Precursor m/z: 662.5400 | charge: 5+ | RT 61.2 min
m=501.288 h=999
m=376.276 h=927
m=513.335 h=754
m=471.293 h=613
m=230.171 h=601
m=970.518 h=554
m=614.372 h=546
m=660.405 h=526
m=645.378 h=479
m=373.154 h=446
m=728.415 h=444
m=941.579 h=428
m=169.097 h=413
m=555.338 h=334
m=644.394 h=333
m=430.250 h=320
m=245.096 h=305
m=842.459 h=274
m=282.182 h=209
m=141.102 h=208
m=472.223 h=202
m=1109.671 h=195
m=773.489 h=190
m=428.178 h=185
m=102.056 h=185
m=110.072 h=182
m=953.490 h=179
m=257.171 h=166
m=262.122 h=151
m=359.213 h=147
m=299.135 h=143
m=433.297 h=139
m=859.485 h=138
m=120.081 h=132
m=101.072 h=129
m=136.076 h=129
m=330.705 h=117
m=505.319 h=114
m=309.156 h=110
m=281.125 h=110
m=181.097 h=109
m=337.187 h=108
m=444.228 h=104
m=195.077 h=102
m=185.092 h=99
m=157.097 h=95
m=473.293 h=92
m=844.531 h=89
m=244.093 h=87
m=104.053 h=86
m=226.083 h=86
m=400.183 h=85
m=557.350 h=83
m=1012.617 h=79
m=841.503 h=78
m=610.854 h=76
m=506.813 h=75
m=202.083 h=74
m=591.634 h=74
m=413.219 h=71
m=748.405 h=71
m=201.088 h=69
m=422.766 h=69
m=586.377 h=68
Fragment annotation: immonium Q (101.072), immonium E (102.056), immonium M (104.053), immonium H (110.072), immonium F (120.081), int. PA-CO (141.102), int. PS-CO (157.097), int. PA (169.097), int. PS (185.092), int. AE (201.088), int. SN (202.083), int. NE-H2O (226.083), cleaved tag (230.171), int. NE (244.093), y2++ (257.171), int. PSN-H2O (281.125), y5+++ (282.182), int. PSN (299.135), y3++ (330.705), int. PAPA (337.187), b1+ (359.213), y1+ (376.276), y5++ (422.766), int. EPSN (428.178), b2+ (430.250), y6++ (471.293), a3+ (473.293), b3+ (501.288), y7++ (506.813), y2+ (513.335), y8++ (555.338), a4+ (586.377), y9-H2O++ (610.854), b4+ (614.372), y3+ (660.405), b5+ (728.415), y4+ (773.489), b6+ (842.459), y5+ (844.531), y6+ (941.579), b7-NH3+ (953.490), b7+ (970.518), y7+ (1012.617), y8+ (1109.671)
Call: (tmt)-EAALNNQPMQVM(ox)AEPSNEPAPALFHK(tmt)
Est. probability: 0.45
Also possible: (tmt)-EAALNNQPM(ox)QVMAEPSNEPAPALFHK(tmt) (0.45)
The doubt is over which residue is modified.

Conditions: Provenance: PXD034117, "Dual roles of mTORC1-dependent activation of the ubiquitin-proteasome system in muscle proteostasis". Sample organism: Mus musculus. Protease used: trypsin. Run on Q Exactive HF.